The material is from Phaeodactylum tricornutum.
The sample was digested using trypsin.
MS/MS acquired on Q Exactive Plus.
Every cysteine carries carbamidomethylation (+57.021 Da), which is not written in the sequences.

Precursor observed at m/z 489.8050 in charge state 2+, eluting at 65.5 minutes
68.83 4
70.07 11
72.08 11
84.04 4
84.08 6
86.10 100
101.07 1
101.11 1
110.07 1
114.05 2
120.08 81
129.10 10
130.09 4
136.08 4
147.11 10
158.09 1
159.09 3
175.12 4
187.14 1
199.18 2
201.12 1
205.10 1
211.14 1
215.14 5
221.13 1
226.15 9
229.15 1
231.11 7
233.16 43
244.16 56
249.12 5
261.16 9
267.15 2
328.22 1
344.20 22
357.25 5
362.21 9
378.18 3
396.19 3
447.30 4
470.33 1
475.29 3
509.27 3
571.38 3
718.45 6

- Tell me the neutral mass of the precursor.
  Result 977.595 Da; calc: (m/z − 1.00728) × 2.

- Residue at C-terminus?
  Residue: lysine (K).

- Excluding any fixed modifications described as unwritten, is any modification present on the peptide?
  None.

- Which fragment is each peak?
  147.11 is y1; 244.16 is y2; 357.25 is y3; 470.33 is y4; 571.38 is y5; 718.45 is y6; 261.16 is b2; 509.27 is b4; 129.10 is y1-18; 130.09 is y1-17; 226.15 is y2-18; 233.16 is a2; 187.14 is int(TL-28); 211.14 is int(IP); 215.14 is int(TL); 221.13 is int(FT-28); 231.11 is int(FT-18); 249.12 is int(FT); 328.22 is int(TLI); 344.20 is int(FTL-18); 362.21 is int(FTL); 378.18 is int(FFT-18); 396.19 is int(FFT); 475.29 is int(FTLI); 70.07 is immonium P; 84.08 is immonium K-17; 86.10 is immonium L/I; 101.11 is immonium K; 120.08 is immonium F

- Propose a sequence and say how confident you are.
  LFFTLIPK
Estimated probability: 0.99

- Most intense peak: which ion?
  The peak at m/z 86.10 is the ion immonium L/I, which here means the immonium ion of leucine or isoleucine.

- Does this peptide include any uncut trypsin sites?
  No missed sites.

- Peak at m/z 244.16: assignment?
  That's y2 at m/z 244.16, in other words the last 2 residues (PK), charge 1+.